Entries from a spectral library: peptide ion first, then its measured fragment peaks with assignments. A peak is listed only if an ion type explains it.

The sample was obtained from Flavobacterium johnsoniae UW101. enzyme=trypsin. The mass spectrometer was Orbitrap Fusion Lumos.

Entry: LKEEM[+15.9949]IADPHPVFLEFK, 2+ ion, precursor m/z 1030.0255
"242.185","18" b2
"294.179","31" y2
"344.195","30" int. PVF
"353.216","9" b3-18
"371.226","19" b3
"388.115","27" int. EEM[+15.9949]-18
"390.201","14" int. FLE
"405.211","18" y3-18
"406.126","12" int. EEM[+15.9949]
"423.222","12" y3
"431.237","19" int. PHPV
"457.278","13" int. PVFL
"536.306","13" y4
"578.305","19" int. PHPVF
"583.305","21" b5-64
"586.320","27" int. PVFLE
"683.372","33" y5
"691.388","18" int. PHPVFL
"696.385","13" b6-64
"733.390","13" int. PVFLEF
"879.492","87" y7
"882.451","26" b8-64
"946.449","29" b8
"1016.549","10" y8
"1113.601","100" y9
"1116.566","11" b10-64
"1299.661","12" y11
Estimated probability: 0.99

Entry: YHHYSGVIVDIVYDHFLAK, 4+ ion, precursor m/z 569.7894
"185.164","38" int. VI-28
"187.107","7" int. VD-28
"201.122","52" y2-17
"213.159","18" int. VI
"215.101","13" int. VD
"218.149","14" y2
"229.117","33" int. DI
"253.091","9" int. DH
"273.133","9" a2
"301.128","29" b2
"328.185","48" int. IVD
"331.232","7" y3
"373.154","18" b6(2+)
"400.159","11" int. DHF
"416.155","18" int. YDH
"420.175","10" b3-18
"422.689","26" b7(2+)
"438.186","41" b3
"441.268","6" int. IVDI
"445.179","8" int. HYSG
"447.227","14" y7(2+)
"478.300","16" y4
"479.230","11" b8(2+)
"496.763","15" y8(2+)
"516.254","9" b13(3+)
"553.302","8" y9(2+)
"563.222","15" int. YDHF
"586.278","17" b10(2+)
"601.248","15" b4
"610.817","11" y10(2+)
"615.357","35" y5
"727.289","16" b6-18
"730.386","24" y6
"745.302","40" b6
"816.375","22" a7
"826.356","7" b7-18
"844.369","100" b7
"875.437","6" y7-18
"893.447","86" y7
"957.452","23" b8
"992.515","63" y8
"1105.594","12" y9
"1171.547","12" b10
"1220.624","28" y10
"1319.692","7" y11
Estimated probability: 0.98

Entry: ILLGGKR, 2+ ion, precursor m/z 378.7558
"86.096","69" imm. L/I
"158.091","1" y1-17
"175.118","18" y1
"186.123","4" int. GK
"199.179","54" a2
"209.131","2" y4(2+)
"227.174","16" b2
"243.144","3" int. GGK
"265.673","7" y5(2+)
"286.186","2" y2-17
"303.212","1" y2
"322.215","4" y6(2+)
"343.207","3" y3-17
"356.227","1" int. LGGK
"360.233","4" y3
"400.228","7" y4-17
"417.254","51" y4
"513.312","8" y5-17
"530.338","100" y5
"626.395","2" y6-17
"643.421","30" y6
Estimated probability: 0.99